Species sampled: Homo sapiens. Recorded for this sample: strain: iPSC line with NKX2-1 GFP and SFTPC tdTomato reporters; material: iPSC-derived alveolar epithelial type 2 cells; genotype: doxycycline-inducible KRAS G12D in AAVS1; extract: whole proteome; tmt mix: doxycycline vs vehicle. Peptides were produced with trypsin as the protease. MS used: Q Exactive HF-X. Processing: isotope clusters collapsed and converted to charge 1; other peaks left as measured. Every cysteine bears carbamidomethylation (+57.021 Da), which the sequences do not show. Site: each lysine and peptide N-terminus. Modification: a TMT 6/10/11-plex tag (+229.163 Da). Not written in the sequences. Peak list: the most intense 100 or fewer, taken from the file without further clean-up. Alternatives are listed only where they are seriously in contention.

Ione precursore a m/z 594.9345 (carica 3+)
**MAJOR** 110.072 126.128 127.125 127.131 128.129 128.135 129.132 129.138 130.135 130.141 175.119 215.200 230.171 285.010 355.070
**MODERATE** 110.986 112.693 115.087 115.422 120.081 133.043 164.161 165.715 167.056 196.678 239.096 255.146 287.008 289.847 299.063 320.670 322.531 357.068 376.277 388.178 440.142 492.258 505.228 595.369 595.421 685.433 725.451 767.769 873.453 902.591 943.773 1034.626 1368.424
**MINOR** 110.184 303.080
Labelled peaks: reporter 129.13, reporter 128.13, reporter 130.14, tag ion 230.17, reporter 127.13, reporter 127.13, imm H 110.07, reporter 128.14, reporter 130.14, reporter 129.14, y1 175.12, reporter 126.13, y4 492.26, imm F 120.08, b2 505.23, y2-NH3 255.15, imm C(cam) 133.04
Top candidate: CDTCSPGFHGYPR
Confidence in the match: 90%
Chemical formula: C73[13C]4H112N21[15N]O23S2; Precursor error: +0.0 ppm; Bond coverage: 3 of 12; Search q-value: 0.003; Organism: Homo sapiens; Measured neutral mass: 1781.782 Da; Residues whose order the peaks leave open: C1-D2, T3-H9, G10-P12